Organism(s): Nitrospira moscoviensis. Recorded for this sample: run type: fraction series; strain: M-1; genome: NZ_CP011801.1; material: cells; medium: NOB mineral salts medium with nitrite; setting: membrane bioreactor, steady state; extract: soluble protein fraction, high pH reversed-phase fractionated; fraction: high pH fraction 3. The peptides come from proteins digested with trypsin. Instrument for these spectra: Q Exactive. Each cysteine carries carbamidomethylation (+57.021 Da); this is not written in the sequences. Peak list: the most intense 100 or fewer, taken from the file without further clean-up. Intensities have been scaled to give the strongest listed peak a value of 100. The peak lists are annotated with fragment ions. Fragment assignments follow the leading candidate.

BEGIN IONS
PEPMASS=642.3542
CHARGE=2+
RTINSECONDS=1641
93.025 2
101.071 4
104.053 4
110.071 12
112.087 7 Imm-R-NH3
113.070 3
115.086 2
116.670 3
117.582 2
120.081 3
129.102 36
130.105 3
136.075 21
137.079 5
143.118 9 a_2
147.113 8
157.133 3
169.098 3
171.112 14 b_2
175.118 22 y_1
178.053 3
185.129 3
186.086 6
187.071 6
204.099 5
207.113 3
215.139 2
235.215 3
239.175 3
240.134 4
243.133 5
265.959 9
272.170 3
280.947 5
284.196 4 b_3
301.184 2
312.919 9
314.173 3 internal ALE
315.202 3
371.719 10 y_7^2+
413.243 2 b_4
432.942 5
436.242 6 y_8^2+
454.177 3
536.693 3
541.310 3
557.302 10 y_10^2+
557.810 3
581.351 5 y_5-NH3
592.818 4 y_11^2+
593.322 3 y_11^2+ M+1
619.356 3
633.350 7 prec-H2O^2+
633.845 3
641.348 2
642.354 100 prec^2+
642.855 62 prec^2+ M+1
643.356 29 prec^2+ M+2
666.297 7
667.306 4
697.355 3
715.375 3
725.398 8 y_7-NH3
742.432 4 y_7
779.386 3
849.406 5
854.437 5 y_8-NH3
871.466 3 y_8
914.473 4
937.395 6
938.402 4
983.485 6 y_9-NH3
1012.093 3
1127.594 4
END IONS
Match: VALEEGSPGLRR, 0.99
Calculated monoisotopic mass: 1282.6993 Da | Precursor mass error: -4.3 ppm | Bonds covered: 6 of 11 | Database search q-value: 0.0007 | Observed mass: 1282.694 Da